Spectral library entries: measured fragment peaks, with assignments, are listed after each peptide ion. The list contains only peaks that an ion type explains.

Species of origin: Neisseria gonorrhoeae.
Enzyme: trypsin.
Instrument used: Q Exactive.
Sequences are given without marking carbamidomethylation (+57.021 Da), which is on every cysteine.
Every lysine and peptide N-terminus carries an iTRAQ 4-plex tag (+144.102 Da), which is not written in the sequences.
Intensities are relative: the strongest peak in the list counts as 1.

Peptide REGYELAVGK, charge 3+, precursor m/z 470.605
136.076 = 0.08 immonium Y;
143.118 = 0.03 int. AV-CO;
145.109 = 0.15 whole tag;
171.113 = 0.01 int. AV;
291.215 = 0.32 y1;
330.225 = 0.01 y2-H2O;
348.236 = 0.83 y2;
430.252 = 0.02 b2;
447.305 = 0.26 y3;
487.274 = 0.07 b3;
518.342 = 0.19 y4;
622.343 = 0.44 a4;
631.421 = 0.02 y5;
633.312 = 0.05 b4-NH3;
650.338 = 0.19 b4;
751.384 = 0.58 a5;
762.358 = 0.07 b5-NH3;
779.380 = 1.00 b5;
864.475 = 0.13 a6;
892.469 = 0.31 b6;
935.507 = 0.12 a7;
963.509 = 0.12 b7
Certainty: very strong, 99%